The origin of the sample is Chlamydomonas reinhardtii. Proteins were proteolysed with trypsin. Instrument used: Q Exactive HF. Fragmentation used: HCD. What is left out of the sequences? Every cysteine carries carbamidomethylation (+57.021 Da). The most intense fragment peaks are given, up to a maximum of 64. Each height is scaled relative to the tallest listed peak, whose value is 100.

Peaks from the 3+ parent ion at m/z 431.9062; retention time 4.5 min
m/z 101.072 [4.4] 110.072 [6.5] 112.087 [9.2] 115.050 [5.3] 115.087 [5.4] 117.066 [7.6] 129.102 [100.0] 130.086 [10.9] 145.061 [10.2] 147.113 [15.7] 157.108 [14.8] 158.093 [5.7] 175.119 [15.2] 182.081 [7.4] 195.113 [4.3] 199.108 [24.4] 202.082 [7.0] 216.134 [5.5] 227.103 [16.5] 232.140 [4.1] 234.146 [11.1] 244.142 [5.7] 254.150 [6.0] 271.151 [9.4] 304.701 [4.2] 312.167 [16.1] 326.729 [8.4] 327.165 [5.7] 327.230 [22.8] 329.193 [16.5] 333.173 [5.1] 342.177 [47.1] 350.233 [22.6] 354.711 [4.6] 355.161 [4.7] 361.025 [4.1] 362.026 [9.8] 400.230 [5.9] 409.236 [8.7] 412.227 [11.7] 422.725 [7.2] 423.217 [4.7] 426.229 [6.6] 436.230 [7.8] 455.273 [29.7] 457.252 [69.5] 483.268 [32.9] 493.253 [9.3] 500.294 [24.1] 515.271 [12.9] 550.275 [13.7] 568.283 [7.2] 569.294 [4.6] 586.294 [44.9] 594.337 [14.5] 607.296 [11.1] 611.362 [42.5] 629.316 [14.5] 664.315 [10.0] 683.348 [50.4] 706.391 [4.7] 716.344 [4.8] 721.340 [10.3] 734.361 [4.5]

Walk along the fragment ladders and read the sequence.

The precursor ion (m/z 431.9062, charge 3+) has a neutral mass of 1292.697 Da.

Reading the y ions from the C-terminus, with water plus a proton (19.018) as the start:
y1 175.119: +156.101 = R
y2 232.140: +57.021 = G
y3 329.193: +97.053 = P
y4 400.230: +71.037 = A
y5 457.252: +57.022 = G
y6 586.294: +129.042 = E
y7 683.348: +97.054 = P
Final y -> MH+: 610.36 = a gap, not read here

From the N-terminus, the b series, with one proton (1.007) as its origin:
b? 412.227: +411.220 = a gap, not read here
b? 483.268: +71.041 = A
b? 611.362: +128.094 = K

The steps fix <411.220>AKPEGAPGR, where a mass stands for residues that they leave open.

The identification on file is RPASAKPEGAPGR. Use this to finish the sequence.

RPAS accounts for the 411.220 gap (calc. 411.223).
Total: 1292.695 Da calculated, 1292.697 Da from the precursor.

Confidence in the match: firm
Peak identities: 112.087 imm(R-NH3); 157.108 y1-H2O; 158.093 y1-NH3; 175.119 y1; 199.108 internal PE-CO; 227.103 internal PE; 232.140 y2; 312.167 y3-NH3; 327.165 internal PASA; 329.193 y3; 333.173 y7-H2O(2+); 342.177 y7(2+); 354.711 b7(2+); 355.161 internal PEGA; 400.230 y4; 412.227 b4; 426.229 prec-NH3(3+); 455.273 a5; 457.252 y5; 483.268 b5; 568.283 y6-H2O; 586.294 y6; 594.337 b6-NH3; 611.362 b6; 683.348 y7